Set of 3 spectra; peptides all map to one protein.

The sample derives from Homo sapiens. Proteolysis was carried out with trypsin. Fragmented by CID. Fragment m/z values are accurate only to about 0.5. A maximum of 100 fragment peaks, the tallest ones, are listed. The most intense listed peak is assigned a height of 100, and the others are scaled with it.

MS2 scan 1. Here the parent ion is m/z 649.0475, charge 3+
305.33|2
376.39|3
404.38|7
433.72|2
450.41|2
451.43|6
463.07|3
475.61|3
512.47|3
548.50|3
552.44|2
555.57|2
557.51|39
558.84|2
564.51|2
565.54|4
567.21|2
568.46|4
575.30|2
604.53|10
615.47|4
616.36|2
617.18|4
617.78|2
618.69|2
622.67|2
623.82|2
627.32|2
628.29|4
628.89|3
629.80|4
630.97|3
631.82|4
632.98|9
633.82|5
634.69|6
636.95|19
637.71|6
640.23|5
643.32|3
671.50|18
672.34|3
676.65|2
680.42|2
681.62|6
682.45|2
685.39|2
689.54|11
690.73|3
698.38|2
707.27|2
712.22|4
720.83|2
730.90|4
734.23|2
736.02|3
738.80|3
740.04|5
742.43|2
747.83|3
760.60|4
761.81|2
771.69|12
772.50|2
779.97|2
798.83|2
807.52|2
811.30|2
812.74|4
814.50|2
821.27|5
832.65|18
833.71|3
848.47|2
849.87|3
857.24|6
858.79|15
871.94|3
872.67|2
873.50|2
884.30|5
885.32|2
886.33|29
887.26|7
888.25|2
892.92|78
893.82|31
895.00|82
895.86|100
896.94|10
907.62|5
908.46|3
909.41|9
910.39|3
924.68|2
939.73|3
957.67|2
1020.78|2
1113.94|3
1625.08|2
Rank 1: (tmtpro)-VAELDK(tmtpro)ITYER
Confidence: 0.99
Peak assignments: 568.46 y4; 681.62 y5 +I; 1113.94 y6 +K(tmtpro); 557.51 y6++; 671.50 y8++ +LD; 736.02 y9++ +E; 771.69 y10++ +A; 404.38 b1 +(tmtpro)-V; 475.61 b2 +A; 604.53 b3 +E; 832.65 b5 +LD; 632.98 b6++ +K(tmtpro); 886.33 b10++; 376.39 a1; 689.54 b7++ or a4; 682.45 y5 isotope; 833.71 b5 isotope

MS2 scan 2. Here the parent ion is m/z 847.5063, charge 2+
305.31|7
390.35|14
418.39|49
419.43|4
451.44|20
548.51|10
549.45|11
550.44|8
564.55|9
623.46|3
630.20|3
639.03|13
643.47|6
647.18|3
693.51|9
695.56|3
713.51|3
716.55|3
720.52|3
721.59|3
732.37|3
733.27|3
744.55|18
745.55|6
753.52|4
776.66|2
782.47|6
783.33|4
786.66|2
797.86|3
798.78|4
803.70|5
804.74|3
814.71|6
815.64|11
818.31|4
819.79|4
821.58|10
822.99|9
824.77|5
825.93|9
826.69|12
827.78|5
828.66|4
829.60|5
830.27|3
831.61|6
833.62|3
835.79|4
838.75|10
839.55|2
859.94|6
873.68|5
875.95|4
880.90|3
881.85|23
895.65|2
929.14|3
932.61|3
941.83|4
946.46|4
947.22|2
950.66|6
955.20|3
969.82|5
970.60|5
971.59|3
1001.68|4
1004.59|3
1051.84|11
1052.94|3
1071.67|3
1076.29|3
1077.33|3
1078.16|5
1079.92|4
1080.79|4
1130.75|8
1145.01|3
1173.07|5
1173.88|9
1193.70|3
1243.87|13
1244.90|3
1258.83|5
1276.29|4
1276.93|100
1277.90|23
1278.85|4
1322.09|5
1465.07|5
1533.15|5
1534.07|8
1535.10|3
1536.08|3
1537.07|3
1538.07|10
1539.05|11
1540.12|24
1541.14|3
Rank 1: (tmtpro)-LPQTEQELK(tmtpro)
Confidence: 0.99
Peak assignments: 451.44 y1 +K(tmtpro); 564.55 y2 +L; 693.51 y3 +E; 821.58 y4 +Q; 950.66 y5 +E; 1051.84 y6 +T; 1276.93 y8 +PQ; 639.03 y8++; 418.39 b1 +(tmtpro)-L; 643.47 b3 +PQ; 744.55 b4 +T; 873.68 b5 +E; 1001.68 b6 +Q; 1130.75 b7 +E; 1243.87 b8 +L; 803.70 y4-H2O; 932.61 y5-H2O; 1258.83 y8-H2O; 390.35 a1; 716.55 a4; 838.75 precursor-H2O++; 419.43 b1 isotope; 745.55 b4 isotope; 1052.94 y6 isotope; 1244.90 b8 isotope; 1277.90 y8 isotope

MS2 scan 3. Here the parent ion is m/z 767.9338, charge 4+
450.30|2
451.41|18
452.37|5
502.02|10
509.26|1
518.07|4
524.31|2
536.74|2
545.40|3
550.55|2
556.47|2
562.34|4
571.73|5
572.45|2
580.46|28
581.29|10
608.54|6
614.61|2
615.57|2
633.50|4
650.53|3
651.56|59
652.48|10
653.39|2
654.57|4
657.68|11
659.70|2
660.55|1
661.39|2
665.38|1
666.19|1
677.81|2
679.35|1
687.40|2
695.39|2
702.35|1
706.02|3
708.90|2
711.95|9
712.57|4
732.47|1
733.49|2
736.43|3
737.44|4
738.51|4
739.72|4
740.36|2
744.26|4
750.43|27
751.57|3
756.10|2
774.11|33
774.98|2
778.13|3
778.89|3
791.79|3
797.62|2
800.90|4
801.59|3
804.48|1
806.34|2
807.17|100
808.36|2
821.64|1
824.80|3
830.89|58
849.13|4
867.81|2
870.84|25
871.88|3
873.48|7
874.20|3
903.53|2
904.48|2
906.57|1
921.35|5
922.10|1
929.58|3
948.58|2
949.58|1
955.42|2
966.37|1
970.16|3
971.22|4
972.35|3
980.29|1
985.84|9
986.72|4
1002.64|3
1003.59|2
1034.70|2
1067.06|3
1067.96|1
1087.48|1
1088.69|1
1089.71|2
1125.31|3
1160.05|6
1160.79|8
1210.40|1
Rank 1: (tmtpro)-LLEENVSAFK(tmtpro)TEYDAVAEK(tmtpro)
Confidence: 0.99
Peak assignments: 451.41 y1 +K(tmtpro); 580.46 y2 +E; 651.56 y3 +A; 750.43 y4 +V; 903.53 b5; 1002.64 b6 +V; 502.02 b6++; 1089.71 b7 +S; 1160.79 b8 +A; 870.84 b10++ +FK(tmtpro); 985.84 b12++ +TE; 633.50 y3-H2O; 452.37 y1 isotope; 581.29 y2 isotope; 652.48 y3 isotope; 751.57 y4 isotope; 1003.59 b6 isotope

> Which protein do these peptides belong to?
Structural maintenance of chromosomes protein 4 (SMC4, Q9NTJ3).

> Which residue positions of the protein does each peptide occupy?
LPQTEQELK (548-556), LLEENVSAFKTEYDAVAEK (858-876), VAELDKITYER (1107-1117).

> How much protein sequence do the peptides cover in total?
They account for 39 of the protein's 1288 residues (3%).